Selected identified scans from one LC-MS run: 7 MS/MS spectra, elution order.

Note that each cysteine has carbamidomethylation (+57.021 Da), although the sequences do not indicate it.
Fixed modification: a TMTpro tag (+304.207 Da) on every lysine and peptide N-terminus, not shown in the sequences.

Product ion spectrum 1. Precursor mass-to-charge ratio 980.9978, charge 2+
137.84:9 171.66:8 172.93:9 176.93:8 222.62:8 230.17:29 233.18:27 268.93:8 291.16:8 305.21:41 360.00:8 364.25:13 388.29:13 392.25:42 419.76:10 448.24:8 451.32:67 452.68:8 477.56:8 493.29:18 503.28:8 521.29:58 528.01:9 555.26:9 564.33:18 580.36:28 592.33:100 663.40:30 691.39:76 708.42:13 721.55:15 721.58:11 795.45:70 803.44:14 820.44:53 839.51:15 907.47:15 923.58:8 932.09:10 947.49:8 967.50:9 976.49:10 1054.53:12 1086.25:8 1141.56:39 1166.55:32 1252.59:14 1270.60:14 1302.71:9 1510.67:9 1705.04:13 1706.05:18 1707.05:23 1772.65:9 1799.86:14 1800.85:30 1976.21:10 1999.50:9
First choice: SEAVESSGDSQEK
Confidence in the match: 0.99
Identified fragments:
137.84 9 unassigned
171.66 8 unassigned
172.93 9 unassigned
176.93 8 unassigned
222.62 8 unassigned
230.17 29 unassigned
233.18 27 unassigned
268.93 8 unassigned
291.16 8 unassigned
305.21 41 cleaved tag
360.00 8 unassigned
364.25 13 a1
388.29 13 unassigned
392.25 42 b1
419.76 10 unassigned
448.24 8 unassigned
451.32 67 y1
452.68 8 unassigned
477.56 8 unassigned
493.29 18 a2
503.28 8 b2-H2O
521.29 58 b2
528.01 9 unassigned
555.26 9 unassigned
564.33 18 a3
580.36 28 y2
592.33 100 b3
663.40 30 a4
691.39 76 b4
708.42 13 y3
721.55 15 unassigned
721.58 11 unassigned
795.45 70 y4
803.44 14 unassigned
820.44 53 b5
839.51 15 unassigned
907.47 15 b6
923.58 8 unassigned
932.09 10 unassigned
947.49 8 unassigned
967.50 9 y6
976.49 10 b7-H2O
1054.53 12 y7
1086.25 8 unassigned
1141.56 39 y8
1166.55 32 b9
1252.59 14 y9-H2O
1270.60 14 y9
1302.71 9 unassigned
1510.67 9 b12
1705.04 13 unassigned
1706.05 18 unassigned
1707.05 23 unassigned
1772.65 9 unassigned
1799.86 14 unassigned
1800.85 30 unassigned
1976.21 10 unassigned
1999.50 9 unassigned

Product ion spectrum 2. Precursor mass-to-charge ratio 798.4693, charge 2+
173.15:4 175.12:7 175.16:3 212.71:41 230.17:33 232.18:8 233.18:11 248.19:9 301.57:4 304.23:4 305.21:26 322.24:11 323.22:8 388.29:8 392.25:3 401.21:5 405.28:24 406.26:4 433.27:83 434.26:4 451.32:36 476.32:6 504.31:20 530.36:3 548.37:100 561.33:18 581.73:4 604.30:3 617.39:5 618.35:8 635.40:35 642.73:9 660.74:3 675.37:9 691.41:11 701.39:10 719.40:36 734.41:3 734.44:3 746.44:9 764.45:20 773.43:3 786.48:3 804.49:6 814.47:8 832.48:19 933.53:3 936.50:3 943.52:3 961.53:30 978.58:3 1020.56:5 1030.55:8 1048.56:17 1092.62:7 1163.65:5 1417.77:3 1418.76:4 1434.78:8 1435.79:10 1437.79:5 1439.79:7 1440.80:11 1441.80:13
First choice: QAGGTIESPK
Confidence in the match: 0.99
Identified fragments:
173.15 4 unassigned
175.12 7 unassigned
175.16 3 unassigned
212.71 41 unassigned
230.17 33 unassigned
232.18 8 unassigned
233.18 11 unassigned
248.19 9 unassigned
301.57 4 unassigned
304.23 4 unassigned
305.21 26 cleaved tag
322.24 11 unassigned
323.22 8 unassigned
388.29 8 unassigned
392.25 3 unassigned
401.21 5 unassigned
405.28 24 a1
406.26 4 unassigned
433.27 83 b1
434.26 4 unassigned
451.32 36 y1
476.32 6 a2
504.31 20 b2
530.36 3 y2-H2O
548.37 100 y2
561.33 18 b3
581.73 4 unassigned
604.30 3 unassigned
617.39 5 y3-H2O
618.35 8 b4
635.40 35 y3
642.73 9 unassigned
660.74 3 unassigned
675.37 9 unassigned
691.41 11 a5
701.39 10 b5-H2O
719.40 36 b5
734.41 3 unassigned
734.44 3 unassigned
746.44 9 y4-H2O
764.45 20 y4
773.43 3 unassigned
786.48 3 unassigned
804.49 6 a6
814.47 8 b6-H2O
832.48 19 b6
933.53 3 a7
936.50 3 unassigned
943.52 3 b7-H2O
961.53 30 b7
978.58 3 y6
1020.56 5 a8
1030.55 8 b8-H2O
1048.56 17 b8
1092.62 7 y8
1163.65 5 y9
1417.77 3 unassigned
1418.76 4 unassigned
1434.78 8 unassigned
1435.79 10 unassigned
1437.79 5 unassigned
1439.79 7 unassigned
1440.80 11 unassigned
1441.80 13 unassigned

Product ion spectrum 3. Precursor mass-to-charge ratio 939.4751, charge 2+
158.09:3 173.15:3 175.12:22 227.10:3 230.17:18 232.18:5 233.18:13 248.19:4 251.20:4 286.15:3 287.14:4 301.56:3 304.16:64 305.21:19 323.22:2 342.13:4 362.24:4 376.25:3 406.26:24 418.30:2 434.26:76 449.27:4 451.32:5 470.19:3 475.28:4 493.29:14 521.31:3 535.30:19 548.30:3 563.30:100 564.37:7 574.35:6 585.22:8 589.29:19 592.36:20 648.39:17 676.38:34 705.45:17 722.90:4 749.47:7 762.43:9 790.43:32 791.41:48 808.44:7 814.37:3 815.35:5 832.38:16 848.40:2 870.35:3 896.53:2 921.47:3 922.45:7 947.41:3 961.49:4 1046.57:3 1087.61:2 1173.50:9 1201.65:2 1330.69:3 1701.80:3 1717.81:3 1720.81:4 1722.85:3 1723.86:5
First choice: TSVLPEDQDVADER
Confidence in the match: 0.99
Identified fragments:
158.09 3 y1-NH3
173.15 3 unassigned
175.12 22 y1
227.10 3 unassigned
230.17 18 unassigned
232.18 5 unassigned
233.18 13 unassigned
248.19 4 unassigned
251.20 4 unassigned
286.15 3 y2-H2O
287.14 4 y2-NH3
301.56 3 unassigned
304.16 64 y2
305.21 19 cleaved tag
323.22 2 unassigned
342.13 4 int(PED)
362.24 4 unassigned
376.25 3 unassigned
406.26 24 b1
418.30 2 unassigned
434.26 76 unassigned
449.27 4 unassigned
451.32 5 unassigned
470.19 3 int(PEDQ)
475.28 4 b2-H2O
493.29 14 b2
521.31 3 unassigned
535.30 19 unassigned
548.30 3 unassigned
563.30 100 unassigned
564.37 7 a3
574.35 6 b3-H2O
585.22 8 int(PEDQD)
589.29 19 y5
592.36 20 b3
648.39 17 unassigned
676.38 34 unassigned
705.45 17 b4
722.90 4 unassigned
749.47 7 unassigned
762.43 9 unassigned
790.43 32 unassigned
791.41 48 unassigned
808.44 7 unassigned
814.37 3 y7-H2O
815.35 5 y7-NH3
832.38 16 y7
848.40 2 unassigned
870.35 3 unassigned
896.53 2 unassigned
921.47 3 unassigned
922.45 7 unassigned
947.41 3 y8
961.49 4 unassigned
1046.57 3 b7
1087.61 2 unassigned
1173.50 9 y10
1201.65 2 unassigned
1330.69 3 unassigned
1701.80 3 unassigned
1717.81 3 unassigned
1720.81 4 unassigned
1722.85 3 unassigned
1723.86 5 unassigned

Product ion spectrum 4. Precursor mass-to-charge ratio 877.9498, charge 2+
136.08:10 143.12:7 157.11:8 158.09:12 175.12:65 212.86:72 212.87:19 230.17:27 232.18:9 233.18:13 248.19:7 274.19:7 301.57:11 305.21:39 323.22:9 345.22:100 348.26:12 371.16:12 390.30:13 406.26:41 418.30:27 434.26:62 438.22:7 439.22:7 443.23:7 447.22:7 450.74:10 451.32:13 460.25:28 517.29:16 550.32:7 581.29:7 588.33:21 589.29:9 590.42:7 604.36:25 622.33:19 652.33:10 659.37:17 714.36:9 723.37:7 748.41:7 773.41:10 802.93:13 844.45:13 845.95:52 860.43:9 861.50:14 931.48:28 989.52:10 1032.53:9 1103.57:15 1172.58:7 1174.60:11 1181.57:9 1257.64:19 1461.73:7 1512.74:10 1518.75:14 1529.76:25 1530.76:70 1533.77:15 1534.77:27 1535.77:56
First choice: EM(ox)AATSAAIEDAVR
Confidence in the match: 0.99
Identified fragments:
136.08 10 unassigned
143.12 7 unassigned
157.11 8 y1-H2O
158.09 12 y1-NH3
175.12 65 y1
212.86 72 unassigned
212.87 19 unassigned
230.17 27 unassigned
232.18 9 unassigned
233.18 13 unassigned
248.19 7 unassigned
274.19 7 y2
301.57 11 unassigned
305.21 39 cleaved tag
323.22 9 unassigned
345.22 100 y3
348.26 12 unassigned
371.16 12 unassigned
390.30 13 unassigned
406.26 41 a1
418.30 27 unassigned
434.26 62 b1
438.22 7 unassigned
439.22 7 unassigned
443.23 7 y4-NH3
447.22 7 unassigned
450.74 10 unassigned
451.32 13 unassigned
460.25 28 y4
517.29 16 b2-CH4SO
550.32 7 unassigned
581.29 7 b2
588.33 21 b3-CH4SO
589.29 9 y5
590.42 7 unassigned
604.36 25 unassigned
622.33 19 unassigned
652.33 10 b3
659.37 17 b4-CH4SO
714.36 9 unassigned
723.37 7 b4
748.41 7 unassigned
773.41 10 y7
802.93 13 unassigned
844.45 13 y8
845.95 52 prec-CH4SO^2
860.43 9 unassigned
861.50 14 unassigned
931.48 28 y9
989.52 10 b8-CH4SO
1032.53 9 y10
1103.57 15 y11
1172.58 7 unassigned
1174.60 11 y12
1181.57 9 unassigned
1257.64 19 y13-CH4SO
1461.73 7 unassigned
1512.74 10 unassigned
1518.75 14 unassigned
1529.76 25 unassigned
1530.76 70 unassigned
1533.77 15 unassigned
1534.77 27 unassigned
1535.77 56 unassigned

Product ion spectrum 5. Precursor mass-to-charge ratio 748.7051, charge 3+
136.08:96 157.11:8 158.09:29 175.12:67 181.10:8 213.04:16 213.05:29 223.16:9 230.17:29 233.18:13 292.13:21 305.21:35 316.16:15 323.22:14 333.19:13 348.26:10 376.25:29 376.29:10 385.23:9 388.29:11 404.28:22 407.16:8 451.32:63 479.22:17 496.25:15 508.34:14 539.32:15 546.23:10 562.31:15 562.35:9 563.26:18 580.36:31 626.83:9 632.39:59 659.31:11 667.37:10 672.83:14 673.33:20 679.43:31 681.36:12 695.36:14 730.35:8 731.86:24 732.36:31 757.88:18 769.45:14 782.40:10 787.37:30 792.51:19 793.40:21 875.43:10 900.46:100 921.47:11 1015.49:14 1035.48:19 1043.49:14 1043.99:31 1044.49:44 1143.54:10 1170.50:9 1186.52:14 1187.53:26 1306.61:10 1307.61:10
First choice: AYQDRYQDLGAYYSAR
Confidence in the match: 0.99
Identified fragments:
136.08 96 Imm-Y
157.11 8 y1-H2O
158.09 29 y1-NH3
175.12 67 y1
181.10 8 unassigned
213.04 16 unassigned
213.05 29 unassigned
223.16 9 unassigned
230.17 29 unassigned
233.18 13 unassigned
292.13 21 int(YQ)
305.21 35 cleaved tag
316.16 15 y3-NH3
323.22 14 unassigned
333.19 13 y3
348.26 10 a1
376.25 29 b1
376.29 10 unassigned
385.23 9 unassigned
388.29 11 unassigned
404.28 22 unassigned
407.16 8 int(YQD)
451.32 63 unassigned
479.22 17 y4-NH3
496.25 15 y4
508.34 14 unassigned
539.32 15 b2
546.23 10 unassigned
562.31 15 unassigned
562.35 9 unassigned
563.26 18 int(YQDR)
580.36 31 unassigned
626.83 9 unassigned
632.39 59 unassigned
659.31 11 y5
667.37 10 b3
672.83 14 b8^2
673.33 20 b8^2 iso1
679.43 31 unassigned
681.36 12 unassigned
695.36 14 unassigned
730.35 8 y6
731.86 24 y12^2
732.36 31 y12^2 iso1
757.88 18 b10^2
769.45 14 unassigned
782.40 10 b4
787.37 30 y7
792.51 19 unassigned
793.40 21 b11^2
875.43 10 unassigned
900.46 100 y8
921.47 11 b5-NH3
1015.49 14 y9
1035.48 19 unassigned
1043.49 14 unassigned
1043.99 31 unassigned
1044.49 44 unassigned
1143.54 10 y10
1170.50 9 unassigned
1186.52 14 unassigned
1187.53 26 unassigned
1306.61 10 y11
1307.61 10 y11 iso1

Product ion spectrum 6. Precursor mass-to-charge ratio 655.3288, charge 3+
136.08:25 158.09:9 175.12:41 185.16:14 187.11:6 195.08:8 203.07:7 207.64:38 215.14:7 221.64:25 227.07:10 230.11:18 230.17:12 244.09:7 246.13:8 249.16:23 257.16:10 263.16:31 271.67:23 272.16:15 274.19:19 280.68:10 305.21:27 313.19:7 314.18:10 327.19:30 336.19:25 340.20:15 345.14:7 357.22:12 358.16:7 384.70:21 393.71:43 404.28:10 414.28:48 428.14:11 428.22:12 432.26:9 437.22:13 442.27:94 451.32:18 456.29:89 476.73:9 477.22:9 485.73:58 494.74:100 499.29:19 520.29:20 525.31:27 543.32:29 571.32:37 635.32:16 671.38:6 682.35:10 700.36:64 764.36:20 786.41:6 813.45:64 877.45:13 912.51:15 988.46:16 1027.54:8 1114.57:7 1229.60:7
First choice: HTQDSDVIEDVM(ox)VR
Confidence in the match: 0.99
Identified fragments:
136.08 25 unassigned
158.09 9 y1-NH3
175.12 41 y1
185.16 14 unassigned
187.11 6 unassigned
195.08 8 unassigned
203.07 7 int(DS)
207.64 38 unassigned
215.14 7 unassigned
221.64 25 b1^2
227.07 10 unassigned
230.11 18 int(TQ)
230.17 12 unassigned
244.09 7 int(QD)
246.13 8 unassigned
249.16 23 unassigned
257.16 10 y2-NH3
263.16 31 b2-H2O^2
271.67 23 unassigned
272.16 15 b2^2
274.19 19 y2
280.68 10 unassigned
305.21 27 cleaved tag
313.19 7 unassigned
314.18 10 unassigned
327.19 30 b3-H2O^2
336.19 25 b3^2
340.20 15 unassigned
345.14 7 int(TQD)
357.22 12 y3-CH4SO
358.16 7 int(IED)
384.70 21 b4-H2O^2
393.71 43 b4^2
404.28 10 unassigned
414.28 48 a1
428.14 11 unassigned
428.22 12 b5-H2O^2
432.26 9 unassigned
437.22 13 b5^2
442.27 94 b1
451.32 18 unassigned
456.29 89 y4-CH4SO
476.73 9 unassigned
477.22 9 unassigned
485.73 58 b6-H2O^2
494.74 100 b6^2
499.29 19 unassigned
520.29 20 y4
525.31 27 b2-H2O
543.32 29 b2
571.32 37 y5-CH4SO
635.32 16 y5
671.38 6 b3
682.35 10 unassigned
700.36 64 y6-CH4SO
764.36 20 y6
786.41 6 b4
813.45 64 y7-CH4SO
877.45 13 y7
912.51 15 y8-CH4SO
988.46 16 b6
1027.54 8 y9-CH4SO
1114.57 7 y10-CH4SO
1229.60 7 y11-CH4SO

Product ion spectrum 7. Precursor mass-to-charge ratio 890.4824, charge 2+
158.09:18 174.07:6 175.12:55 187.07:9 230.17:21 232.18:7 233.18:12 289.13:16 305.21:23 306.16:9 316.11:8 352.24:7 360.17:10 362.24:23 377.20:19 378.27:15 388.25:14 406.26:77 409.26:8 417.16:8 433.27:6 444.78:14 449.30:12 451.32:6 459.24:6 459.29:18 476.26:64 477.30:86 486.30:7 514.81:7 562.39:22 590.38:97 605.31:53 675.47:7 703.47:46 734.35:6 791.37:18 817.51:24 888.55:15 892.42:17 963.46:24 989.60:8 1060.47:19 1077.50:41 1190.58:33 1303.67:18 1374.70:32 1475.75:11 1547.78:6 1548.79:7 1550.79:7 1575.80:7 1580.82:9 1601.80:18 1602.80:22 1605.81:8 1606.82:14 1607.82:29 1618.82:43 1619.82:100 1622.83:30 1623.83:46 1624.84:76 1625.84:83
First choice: TALINATGEEVAMR
Confidence in the match: 0.99
Identified fragments:
158.09 18 y1-NH3
174.07 6 unassigned
175.12 55 y1
187.07 9 int(GE)
230.17 21 unassigned
232.18 7 unassigned
233.18 12 unassigned
289.13 16 y2-NH3
305.21 23 cleaved tag
306.16 9 y2
316.11 8 int(GEE)
352.24 7 unassigned
360.17 10 y3-NH3
362.24 23 unassigned
377.20 19 y3
378.27 15 a1
388.25 14 unassigned
406.26 77 b1
409.26 8 unassigned
417.16 8 int(TGEE)
433.27 6 unassigned
444.78 14 unassigned
449.30 12 a2
451.32 6 unassigned
459.24 6 y4-NH3
459.29 18 b2-H2O
476.26 64 y4
477.30 86 b2
486.30 7 unassigned
514.81 7 unassigned
562.39 22 a3
590.38 97 b3
605.31 53 y5
675.47 7 a4
703.47 46 b4
734.35 6 y6
791.37 18 y7
817.51 24 b5
888.55 15 b6
892.42 17 y8
963.46 24 y9
989.60 8 b7
1060.47 19 y10-NH3
1077.50 41 y10
1190.58 33 y11
1303.67 18 y12
1374.70 32 y13
1475.75 11 unassigned
1547.78 6 unassigned
1548.79 7 unassigned
1550.79 7 unassigned
1575.80 7 unassigned
1580.82 9 unassigned
1601.80 18 unassigned
1602.80 22 unassigned
1605.81 8 unassigned
1606.82 14 unassigned
1607.82 29 unassigned
1618.82 43 unassigned
1619.82 100 unassigned
1622.83 30 unassigned
1623.83 46 unassigned
1624.84 76 unassigned
1625.84 83 unassigned

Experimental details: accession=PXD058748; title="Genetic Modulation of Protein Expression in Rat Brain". The sample was taken from Rattus norvegicus. Conditions of this sample: material: whole brain. Proteolytic enzyme: trypsin. Instrument: Orbitrap Fusion, HCD.